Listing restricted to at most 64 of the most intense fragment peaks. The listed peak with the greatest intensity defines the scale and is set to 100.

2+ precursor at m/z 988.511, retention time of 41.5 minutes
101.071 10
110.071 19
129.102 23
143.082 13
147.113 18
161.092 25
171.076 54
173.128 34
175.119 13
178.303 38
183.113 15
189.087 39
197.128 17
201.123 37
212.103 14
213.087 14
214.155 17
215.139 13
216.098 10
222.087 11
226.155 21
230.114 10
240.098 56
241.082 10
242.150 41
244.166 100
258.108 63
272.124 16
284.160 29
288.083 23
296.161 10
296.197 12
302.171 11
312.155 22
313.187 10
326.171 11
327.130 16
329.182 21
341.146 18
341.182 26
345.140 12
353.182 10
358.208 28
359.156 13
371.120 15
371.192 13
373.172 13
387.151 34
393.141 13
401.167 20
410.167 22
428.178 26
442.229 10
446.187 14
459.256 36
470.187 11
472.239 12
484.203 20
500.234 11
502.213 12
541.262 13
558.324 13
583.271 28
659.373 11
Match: TSSTSIQIVGDDLTVTNPK - 0.90
Formula: C83H142N22O33
Intensity explained: 48%
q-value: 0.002
Peptide ends: one end was not made by the enzyme
Order not fixed by the main ion series: T1-S2, S3-L13
Annotated peaks:
244.17 y(2)
258.11 b(3)-H2O
171.08 b(2)-H2O
189.09 b(2)
459.26 y(4)
387.15 internal VGDD
284.16 internal TSI-H2O
358.21 y(3)
341.18 y(3)-NH3
161.09 a(2)
129.10 y(1)-H2O
288.08 internal GDD
329.18 internal SIQ
226.16 y(2)-H2O
401.17 internal GDDL
147.11 y(1)
272.12 internal VGD
446.19 b(5)-H2O
359.16 b(4)-H2O
558.32 y(5)
302.17 internal TSI
659.37 y(6)
442.23 y(4)-NH3
101.07 imm Q

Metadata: The sample comes from Scylla paramamosain. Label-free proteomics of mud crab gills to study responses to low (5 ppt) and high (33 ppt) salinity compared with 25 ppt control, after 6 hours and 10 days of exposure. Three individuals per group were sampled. Enzymatic digestion was performed using trypsin. MS2 spectra: HCD, acquired on Orbitrap Fusion Lumos.